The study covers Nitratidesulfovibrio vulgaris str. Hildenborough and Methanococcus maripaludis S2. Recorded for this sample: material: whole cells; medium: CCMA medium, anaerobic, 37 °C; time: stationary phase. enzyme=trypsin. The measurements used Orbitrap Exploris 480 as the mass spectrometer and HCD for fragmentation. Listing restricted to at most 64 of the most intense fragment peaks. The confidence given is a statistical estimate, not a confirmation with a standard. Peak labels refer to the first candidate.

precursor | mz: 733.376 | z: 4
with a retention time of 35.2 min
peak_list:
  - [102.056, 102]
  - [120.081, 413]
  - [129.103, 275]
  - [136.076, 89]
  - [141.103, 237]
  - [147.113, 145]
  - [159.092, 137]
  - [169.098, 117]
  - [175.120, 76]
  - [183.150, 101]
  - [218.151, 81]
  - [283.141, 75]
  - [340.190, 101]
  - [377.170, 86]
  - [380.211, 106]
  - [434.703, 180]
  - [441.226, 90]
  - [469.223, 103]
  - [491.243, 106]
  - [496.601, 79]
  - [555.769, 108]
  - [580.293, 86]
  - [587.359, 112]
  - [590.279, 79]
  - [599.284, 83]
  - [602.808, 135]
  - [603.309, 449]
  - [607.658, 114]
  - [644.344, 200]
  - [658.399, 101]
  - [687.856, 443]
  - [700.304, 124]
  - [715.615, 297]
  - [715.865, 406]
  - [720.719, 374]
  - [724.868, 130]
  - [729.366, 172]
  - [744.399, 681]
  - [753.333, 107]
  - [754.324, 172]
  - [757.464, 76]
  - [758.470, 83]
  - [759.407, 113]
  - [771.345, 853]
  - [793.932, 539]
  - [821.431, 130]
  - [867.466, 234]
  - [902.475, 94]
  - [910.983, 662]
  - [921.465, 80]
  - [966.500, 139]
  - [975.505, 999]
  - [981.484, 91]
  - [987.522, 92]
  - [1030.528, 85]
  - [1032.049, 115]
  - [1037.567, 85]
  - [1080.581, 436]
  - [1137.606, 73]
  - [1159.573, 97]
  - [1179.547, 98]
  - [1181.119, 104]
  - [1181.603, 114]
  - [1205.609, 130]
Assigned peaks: y1 +K at 147.113; y2 +A at 218.151; y7++ at 380.211; y10 +AAE at 1030.528; y11 +E at 1159.573; y11++ at 580.293; y12++ +K at 644.344; y13++ +S at 687.856; y14++ +L at 744.399; y14+++ at 496.601; y15++ +V at 793.932; y16++ +F at 867.466; y17++ +S at 910.983; y17+++ at 607.658; y18++ +E at 975.505; y19++ +L at 1032.049; y20++ +P at 1080.581; y20+++ at 720.719; y22++ +SN at 1181.119; y23+++ +T at 821.431; y26+++ +GGW at 921.465; y27++++ +P at 715.615; b2 +AP at 169.098; b4 +GG at 283.141; b5 +W at 469.223; b8 +TSN at 771.345; b10 +PL at 981.484; y1-H2O at 129.103; y17-NH3++ at 902.475; y18-H2O++ at 966.500; b8-H2O at 753.333; b8-NH3 at 754.324; b12-H2O at 1179.547; a2 at 141.103; a5 at 441.226; PLE internal at 340.190; E immonium at 102.056; F immonium at 120.081; W immonium at 159.092; y27++++ M+1 at 715.865
Call: APGGWTSNPLESFVLSKEAAEERNAAAK, strong, 95%
Modifications: none
Cleavages seen: 19 of 27
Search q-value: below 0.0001
Source protein: UPF0324 membrane protein DVU_0943 (DVU_0943, Q72DI6)
Position in protein: 103-130
Stretches of unproven order: S7-N8, A19-E21, E22-A26